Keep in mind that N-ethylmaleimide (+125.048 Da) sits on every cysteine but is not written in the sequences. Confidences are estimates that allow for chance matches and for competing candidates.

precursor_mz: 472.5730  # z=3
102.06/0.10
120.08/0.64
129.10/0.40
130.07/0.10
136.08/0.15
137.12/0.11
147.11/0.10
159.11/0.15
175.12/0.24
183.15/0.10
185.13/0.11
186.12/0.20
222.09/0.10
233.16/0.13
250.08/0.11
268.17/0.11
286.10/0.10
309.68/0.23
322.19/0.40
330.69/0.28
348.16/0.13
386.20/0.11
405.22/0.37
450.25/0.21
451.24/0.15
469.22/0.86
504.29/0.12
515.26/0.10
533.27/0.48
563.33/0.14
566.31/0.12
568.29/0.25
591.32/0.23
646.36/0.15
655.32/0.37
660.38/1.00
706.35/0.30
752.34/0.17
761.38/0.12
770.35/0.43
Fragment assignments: 175.12 [y1 +R] | 322.19 [y2 +F] | 469.22 [y3 +M[Oxidation]] | 568.29 [y4 +V] | 655.32 [y5 +S] | 770.35 [y6 +D] | 186.12 [b2 +GK] | 386.20 [b4 +AE] | 533.27 [b5 +F] | 646.36 [b6 +L] | 761.38 [b7 +D] | 405.22 [y3-64] | 504.29 [y4-64] | 591.32 [y5-64] | 706.35 [y6-64] | 752.34 [y6-18] | 120.08 [b3-18^2] | 515.26 [b5-18] | 348.16 [int(AEF)] | 102.06 [Imm-E]
Proposed sequence: GKAEFLDSVM[Oxidation]FR, probability 99%
Mods: oxidation on M10; Molecular formula: C63H98N16O19S; Stretches of unproven order: G1-K2, A3-E4

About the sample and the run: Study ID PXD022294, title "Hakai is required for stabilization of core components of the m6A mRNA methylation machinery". Sample: Drosophila melanogaster. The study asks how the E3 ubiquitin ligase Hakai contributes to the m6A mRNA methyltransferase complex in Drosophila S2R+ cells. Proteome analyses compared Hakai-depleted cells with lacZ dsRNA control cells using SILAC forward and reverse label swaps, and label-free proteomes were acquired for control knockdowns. Experimental condition: strain: S2R+; material: cells; silac mix: Hakai knockdown (heavy) vs lacZ control knockdown (light), forward. The protease used was trypsin. Which instrument and fragmentation? Q Exactive Plus and HCD.